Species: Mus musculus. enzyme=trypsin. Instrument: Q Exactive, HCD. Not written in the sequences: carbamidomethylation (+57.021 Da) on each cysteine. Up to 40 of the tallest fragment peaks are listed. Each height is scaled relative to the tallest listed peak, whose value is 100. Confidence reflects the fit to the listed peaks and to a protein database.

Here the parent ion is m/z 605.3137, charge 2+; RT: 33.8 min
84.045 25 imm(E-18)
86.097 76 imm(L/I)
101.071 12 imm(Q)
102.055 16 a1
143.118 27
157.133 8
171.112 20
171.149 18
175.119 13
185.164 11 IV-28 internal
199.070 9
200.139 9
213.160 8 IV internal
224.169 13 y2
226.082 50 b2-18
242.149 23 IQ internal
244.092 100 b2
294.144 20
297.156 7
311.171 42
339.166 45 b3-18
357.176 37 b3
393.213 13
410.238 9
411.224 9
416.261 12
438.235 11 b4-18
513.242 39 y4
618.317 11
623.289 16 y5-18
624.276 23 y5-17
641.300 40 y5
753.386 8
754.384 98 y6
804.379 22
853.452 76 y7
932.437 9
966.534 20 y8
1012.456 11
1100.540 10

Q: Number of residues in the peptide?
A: 10 residues.

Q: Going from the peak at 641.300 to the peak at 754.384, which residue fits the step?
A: Spacing 113.084 -> leucine or isoleucine (L/I), residue mass 113.084.

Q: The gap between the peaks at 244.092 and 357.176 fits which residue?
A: Subtraction gives 113.084, which matches the residue mass of leucine or isoleucine (L/I) (113.084).

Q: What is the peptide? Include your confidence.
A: ENIVIQCEAK[Label:13C(6)] (confidence 0.99)

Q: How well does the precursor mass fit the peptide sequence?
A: The expected m/z is 605.3156, making the error -3.1 ppm.

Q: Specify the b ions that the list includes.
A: b2 and b3.